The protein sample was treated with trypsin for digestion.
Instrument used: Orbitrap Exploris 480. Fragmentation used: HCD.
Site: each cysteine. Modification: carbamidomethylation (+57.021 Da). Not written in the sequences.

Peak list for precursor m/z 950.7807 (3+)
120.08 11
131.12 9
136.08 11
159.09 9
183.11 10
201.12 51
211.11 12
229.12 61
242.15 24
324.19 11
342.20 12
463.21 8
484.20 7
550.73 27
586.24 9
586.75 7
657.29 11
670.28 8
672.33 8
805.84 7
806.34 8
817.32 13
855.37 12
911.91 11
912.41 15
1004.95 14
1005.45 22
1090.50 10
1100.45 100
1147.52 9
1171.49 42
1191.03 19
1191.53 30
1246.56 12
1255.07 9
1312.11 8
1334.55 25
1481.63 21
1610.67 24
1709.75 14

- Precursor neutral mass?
  Taking the proton mass 1.00728 off the m/z and then multiplying by 3 gives 2849.320 Da.

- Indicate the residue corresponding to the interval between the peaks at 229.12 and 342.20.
  The residue matching the gap of 113.08 is leucine or isoleucine (L/I), residue mass 113.08.

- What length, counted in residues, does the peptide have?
  Residue count: 23.

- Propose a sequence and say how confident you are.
  1) EVIQSDGLWLVEFYAPWCGHCQR (prob. 0.99)

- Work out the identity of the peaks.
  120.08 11 immonium F
131.12 9 n/a
136.08 11 immonium Y
159.09 9 immonium W
183.11 10 n/a
201.12 51 a2
211.11 12 b2-18
229.12 61 b2
242.15 24 IQ internal
324.19 11 b3-18
342.20 12 b3
463.21 8 y3
484.20 7 n/a
550.73 27 y8(2+)
586.24 9 n/a
586.75 7 n/a
657.29 11 y5
670.28 8 n/a
672.33 8 n/a
805.84 7 y12(2+)
806.34 8 y12(2+) 13C
817.32 13 y6
855.37 12 y13(2+)
911.91 11 y14(2+)
912.41 15 y14(2+) 13C
1004.95 14 y15(2+)
1005.45 22 y15(2+) 13C
1090.50 10 n/a
1100.45 100 y8
1147.52 9 y18(2+)
1171.49 42 y9
1191.03 19 y19(2+)
1191.53 30 y19(2+) 13C
1246.56 12 y20-17(2+)
1255.07 9 y20(2+)
1312.11 8 n/a
1334.55 25 y10
1481.63 21 y11
1610.67 24 y12
1709.75 14 y13

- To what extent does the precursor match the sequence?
  m/z (calc) = 950.7757; error = +5.2 ppm.

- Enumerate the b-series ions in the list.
  b2 and b3.

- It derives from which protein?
  Protein disulfide-isomerase A6 (Pdia6, Q922R8), residues 38 to 60.

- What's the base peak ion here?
  m/z 1100.45 is labelled y8, which refers to the last 8 residues (PWCGHCQR), charge 1+.